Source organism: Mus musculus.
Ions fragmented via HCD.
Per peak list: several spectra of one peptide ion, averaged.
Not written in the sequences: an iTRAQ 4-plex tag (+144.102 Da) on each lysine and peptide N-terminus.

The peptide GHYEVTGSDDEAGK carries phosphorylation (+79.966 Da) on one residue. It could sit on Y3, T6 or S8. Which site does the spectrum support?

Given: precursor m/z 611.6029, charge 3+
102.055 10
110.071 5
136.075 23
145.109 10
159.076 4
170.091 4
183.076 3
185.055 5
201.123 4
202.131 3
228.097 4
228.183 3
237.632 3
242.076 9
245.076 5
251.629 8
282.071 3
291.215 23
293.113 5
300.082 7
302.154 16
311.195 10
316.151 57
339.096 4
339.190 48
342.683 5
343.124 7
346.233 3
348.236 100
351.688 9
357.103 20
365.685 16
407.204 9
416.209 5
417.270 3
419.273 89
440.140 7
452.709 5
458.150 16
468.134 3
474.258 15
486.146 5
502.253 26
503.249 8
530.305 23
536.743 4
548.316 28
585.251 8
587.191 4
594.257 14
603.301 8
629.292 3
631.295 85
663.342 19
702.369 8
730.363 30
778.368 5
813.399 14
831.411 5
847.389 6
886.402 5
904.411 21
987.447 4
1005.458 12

There is a fit between b6++ at 416.209 and b6+ at 831.411 and S8, and none between b6++ at 416.209 and b6+ at 831.411 and T6. b4++ at 316.151, b4+ at 631.295 and b5+ at 730.363: consistent with S8, not with Y3. S8 is the site: GHYEVTGS(+79.97)DDEAGK.

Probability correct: 0.99
Matched peaks:
102.055: imm(E)
110.071: imm(H)
136.075: imm(Y)
145.109: cleaved tag
159.076: int(TG)
201.123: int(VT)
202.131: b1+
245.076: int(DE)
251.629: b3++
291.215: y1+
293.113: int(YE)
311.195: a2+
316.151: b4++
339.190: b2+
348.236: y2+
365.685: b5++
407.204: b6-H2O++
416.209: b6++
419.273: y3+
452.709: y8-H3PO4++
474.258: a3+
502.253: b3+
503.249: b3+ 13C
530.305: y4-H2O+
536.743: b9-H3PO4++
548.316: y4+
594.257: b10-H3PO4++
603.301: a4+
631.295: b4+
663.342: y5+
702.369: a5+
730.363: b5+
778.368: y6+
813.399: b6-H2O+
831.411: b6+
847.389: y7-H3PO4+
904.411: y8-H3PO4+
1005.458: y9-H3PO4+